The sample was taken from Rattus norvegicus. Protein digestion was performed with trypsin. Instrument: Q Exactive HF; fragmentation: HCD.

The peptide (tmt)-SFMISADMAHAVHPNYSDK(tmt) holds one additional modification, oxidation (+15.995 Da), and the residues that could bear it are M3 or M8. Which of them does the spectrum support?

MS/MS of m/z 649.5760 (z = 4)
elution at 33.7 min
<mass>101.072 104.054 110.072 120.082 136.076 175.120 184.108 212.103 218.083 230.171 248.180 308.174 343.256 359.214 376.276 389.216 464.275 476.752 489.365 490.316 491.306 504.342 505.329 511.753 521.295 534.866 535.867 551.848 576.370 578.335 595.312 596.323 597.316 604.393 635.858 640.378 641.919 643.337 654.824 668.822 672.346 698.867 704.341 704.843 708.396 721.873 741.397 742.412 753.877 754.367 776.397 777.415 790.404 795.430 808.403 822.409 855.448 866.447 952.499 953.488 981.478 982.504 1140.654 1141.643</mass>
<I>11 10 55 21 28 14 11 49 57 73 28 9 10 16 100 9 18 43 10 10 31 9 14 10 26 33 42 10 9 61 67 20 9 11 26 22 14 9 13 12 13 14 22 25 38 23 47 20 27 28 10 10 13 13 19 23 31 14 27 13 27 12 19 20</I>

The ion evidence from b3 at 595.312, b4 at 708.396 and b7 at 981.478 matches a modified M8 and not a modification on M3. M8 bears the modification, and the peptide is (tmt)-SFMISADM(ox)AHAVHPNYSDK(tmt).

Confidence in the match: 99%
Matched peaks:
376.276,y1
230.171,tag ion
595.312,b3
578.335,y3
110.072,immonium H
212.103,int. PN
741.397,y4
476.752,y6++
708.396,b4
491.306,y2
855.448,y5
136.076,immonium Y
981.478,b7
753.877,b12++
952.499,y6
704.843,b11++ isotope
822.409,b13++
704.341,b11++
120.082,immonium F
464.275,b2
698.867,y10++
866.447,b6
795.430,b5
668.822,b10++
184.108,int. PN-CO
104.054,immonium M
777.415,b5-H2O
308.174,int. HAV